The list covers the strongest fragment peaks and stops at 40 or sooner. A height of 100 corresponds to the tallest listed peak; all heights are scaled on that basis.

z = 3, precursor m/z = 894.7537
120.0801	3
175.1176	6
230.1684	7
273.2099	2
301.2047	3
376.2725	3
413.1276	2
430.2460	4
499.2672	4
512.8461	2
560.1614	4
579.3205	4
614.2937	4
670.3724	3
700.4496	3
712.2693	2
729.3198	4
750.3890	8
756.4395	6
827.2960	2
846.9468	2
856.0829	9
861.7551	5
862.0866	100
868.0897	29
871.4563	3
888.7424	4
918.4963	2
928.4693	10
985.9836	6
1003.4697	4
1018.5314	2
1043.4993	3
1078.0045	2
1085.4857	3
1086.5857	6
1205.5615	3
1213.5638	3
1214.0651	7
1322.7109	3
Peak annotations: 175.1176 [y1 +R] | 579.3205 [y5] | 918.4963 [y8 +PIE] | 1086.5857 [y10 +PA] | 670.3724 [y12++ +PR] | 750.3890 [y13++ +C[Carbamidomethyl]] | 871.4563 [y15++ +LE] | 928.4693 [y16++ +N] | 985.9836 [y17++ +D] | 1043.4993 [y18++ +D] | 301.2047 [b1 +[TMT6plex]-A] | 430.2460 [b2 +E] | 712.2693 [b4 +S[Phospho]D] | 827.2960 [b5 +D] | 1322.7109 [y12-NH3] | 1078.0045 [y19-H3PO4++] | 499.2672 [b3-H3PO4] | 614.2937 [b4-H3PO4] | 729.3198 [b5-H3PO4] | 1085.4857 [b8-H3PO4] | 1003.4697 [b16-H3PO4++] | 1205.5615 [b20-H3PO4++] | 273.2099 [a1] | 862.0866 [p-H3PO4+++] | 888.7424 [p-H2O+++] | 120.0801 [immonium F] | 230.1684 [cleaved tag]
Leading candidate: [TMT6plex]-AES[Phospho]DDNLEC[Carbamidomethyl]PRPAPIEVFASR, very strong, 99%
PTMs: a TMT 6/10/11-plex tag on the N-terminus, phosphorylation on S3 and carbamidomethylation on C9; Formula: C108[13C]4H178N30[15N]O41PS; Monoisotopic mass: 2681.2359 Da; Matched intensity: 73%; Organism: Danio rerio; Measured neutral mass: 2681.239 Da

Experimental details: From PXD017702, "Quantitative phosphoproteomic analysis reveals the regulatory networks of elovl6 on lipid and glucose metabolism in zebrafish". Organism of origin: Danio rerio. Conditions of this sample: material: liver; extract: IMAC phosphopeptide enrichment; tmt mix: wild type and elovl6 knockout livers. Peptides were generated by digestion with trypsin. The measurements used Q Exactive Plus as the mass spectrometer and HCD for fragmentation.